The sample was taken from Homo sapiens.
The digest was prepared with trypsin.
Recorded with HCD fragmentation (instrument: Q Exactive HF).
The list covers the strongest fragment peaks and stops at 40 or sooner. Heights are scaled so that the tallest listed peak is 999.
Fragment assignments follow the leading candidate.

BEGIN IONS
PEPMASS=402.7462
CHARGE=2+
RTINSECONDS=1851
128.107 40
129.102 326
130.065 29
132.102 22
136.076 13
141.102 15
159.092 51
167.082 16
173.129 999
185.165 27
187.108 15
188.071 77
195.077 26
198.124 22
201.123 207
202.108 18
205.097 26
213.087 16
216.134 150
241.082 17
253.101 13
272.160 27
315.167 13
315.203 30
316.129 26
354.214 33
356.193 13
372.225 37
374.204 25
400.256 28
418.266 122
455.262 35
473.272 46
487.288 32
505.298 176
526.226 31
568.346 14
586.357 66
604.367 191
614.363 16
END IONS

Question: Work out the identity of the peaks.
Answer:
ion	m/z
y(1) +L	132.10
y(4) +KGT	418.27
y(5) +S	505.30
y(6) +V	604.37
b(2) +SL	201.12
y(3)-H2O	272.16
y(4)-H2O	400.26
y(5)-H2O	487.29
y(6)-H2O	586.36
a(2)	173.13
internal VS	187.11
internal SK-H2O	198.12
internal SK	216.13
internal VSK	315.20
internal VSKG	372.23
internal SKGT	374.20

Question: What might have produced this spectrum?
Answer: SLVSKGTL (98%)

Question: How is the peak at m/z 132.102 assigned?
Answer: The ion at m/z 132.102 is y(1), corresponding to the last residue (L), charge 1+.

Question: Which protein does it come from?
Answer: Histone H1.4 (H1-4, P10412), residues 86 to 93 (shared; other genes: 4).

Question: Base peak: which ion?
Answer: The signal at m/z 173.129 is annotated a(2): the first 2 residues (SL), charge 1+, minus CO.

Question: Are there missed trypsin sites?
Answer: n = 1; after K5.